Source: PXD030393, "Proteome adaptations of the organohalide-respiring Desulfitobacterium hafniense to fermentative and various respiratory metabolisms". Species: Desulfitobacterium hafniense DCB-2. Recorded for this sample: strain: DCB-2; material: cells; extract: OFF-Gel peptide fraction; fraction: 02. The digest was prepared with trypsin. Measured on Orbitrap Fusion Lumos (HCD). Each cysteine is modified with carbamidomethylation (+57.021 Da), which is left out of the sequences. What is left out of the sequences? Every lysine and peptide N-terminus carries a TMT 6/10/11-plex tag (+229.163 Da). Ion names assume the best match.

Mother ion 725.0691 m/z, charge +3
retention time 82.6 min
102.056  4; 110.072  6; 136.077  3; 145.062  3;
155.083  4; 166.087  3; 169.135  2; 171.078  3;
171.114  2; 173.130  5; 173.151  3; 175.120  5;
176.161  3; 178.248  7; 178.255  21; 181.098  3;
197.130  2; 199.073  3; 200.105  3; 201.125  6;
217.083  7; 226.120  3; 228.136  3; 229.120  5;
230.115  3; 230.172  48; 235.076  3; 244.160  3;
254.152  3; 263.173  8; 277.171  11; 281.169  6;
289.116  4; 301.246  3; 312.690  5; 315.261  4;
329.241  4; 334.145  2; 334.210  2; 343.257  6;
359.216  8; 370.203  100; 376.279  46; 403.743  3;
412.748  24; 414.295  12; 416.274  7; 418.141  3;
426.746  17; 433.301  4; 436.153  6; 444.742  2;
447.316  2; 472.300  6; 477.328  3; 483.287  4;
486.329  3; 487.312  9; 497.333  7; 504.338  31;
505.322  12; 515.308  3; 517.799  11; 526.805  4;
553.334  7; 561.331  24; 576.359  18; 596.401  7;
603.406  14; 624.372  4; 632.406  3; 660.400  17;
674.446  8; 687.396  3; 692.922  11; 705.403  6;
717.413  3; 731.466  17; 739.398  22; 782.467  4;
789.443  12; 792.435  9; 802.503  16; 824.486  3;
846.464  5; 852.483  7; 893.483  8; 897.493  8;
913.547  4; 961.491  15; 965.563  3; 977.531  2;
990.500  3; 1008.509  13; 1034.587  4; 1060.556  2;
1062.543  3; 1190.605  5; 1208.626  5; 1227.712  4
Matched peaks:
376.279  y1
505.322  y2
576.359  y3
705.403  y4
792.435  y5
893.483  y6
1008.509  y7
1208.626  y9
329.241  b1
416.274  b2
553.334  b3
277.171  b3++
624.372  b4
312.690  b4++
739.398  b5
370.203  b5++
852.483  b6
426.746  b6++
965.563  b7
483.287  b7++
526.805  b8++
487.312  y2-H2O
244.160  y2-H2O++
687.396  y4-H2O
990.500  y7-H2O
1034.587  b8-H2O
517.799  b8-H2O++
301.246  a1
824.486  a6
173.130  int LS-CO
199.073  int DT-H2O
201.125  int LS
217.083  int DT
229.120  int N[Deamidated]I
102.056  Imm-E
110.072  Imm-H
230.172  tag ion
Possible peptides:
- VSHAN[Deamidated]ILSIDTSEAEK | 0.99
Mods: deamidation on N5
Elemental formula: C88[13C]8H159N21[15N]2O33
Explained intensity: 51%
From protein: Aldehyde oxidase and xanthine dehydrogenase molybdopterin binding (Dhaf_3146, B8G1B6)
Measured neutral mass: 2172.185 Da